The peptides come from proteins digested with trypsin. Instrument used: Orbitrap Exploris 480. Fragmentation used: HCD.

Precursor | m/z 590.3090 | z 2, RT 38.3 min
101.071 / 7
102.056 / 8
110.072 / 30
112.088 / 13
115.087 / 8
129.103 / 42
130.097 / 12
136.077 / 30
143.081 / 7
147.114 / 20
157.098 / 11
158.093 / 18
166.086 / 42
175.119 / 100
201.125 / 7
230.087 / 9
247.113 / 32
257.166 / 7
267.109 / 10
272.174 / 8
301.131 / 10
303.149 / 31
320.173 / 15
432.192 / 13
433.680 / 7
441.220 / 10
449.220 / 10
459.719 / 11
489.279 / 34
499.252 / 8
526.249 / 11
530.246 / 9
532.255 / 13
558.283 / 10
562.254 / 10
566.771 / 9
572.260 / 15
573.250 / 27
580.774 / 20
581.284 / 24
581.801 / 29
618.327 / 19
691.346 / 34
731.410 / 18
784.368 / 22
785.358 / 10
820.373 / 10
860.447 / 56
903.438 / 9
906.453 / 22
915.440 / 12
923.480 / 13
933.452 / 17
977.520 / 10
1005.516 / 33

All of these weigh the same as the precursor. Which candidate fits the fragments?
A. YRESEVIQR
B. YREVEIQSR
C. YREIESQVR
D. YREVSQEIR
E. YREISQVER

Choose C, YREIESQVR.

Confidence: high, 99%
Annotated peaks: {"101.071": "immonium Q", "102.056": "immonium E", "112.088": "immonium R-NH3", "136.077": "immonium Y", "158.093": "y1-NH3+", "175.119": "y1+", "257.166": "y2-NH3+", "303.149": "b2-NH3+", "320.173": "b2+", "432.192": "b3-NH3+", "449.220": "b3+", "489.279": "y4+", "581.801": "parent-NH3++", "618.327": "y5+", "691.346": "b5+", "731.410": "y6+", "860.447": "y7+", "906.453": "b7+", "1005.516": "b8+"}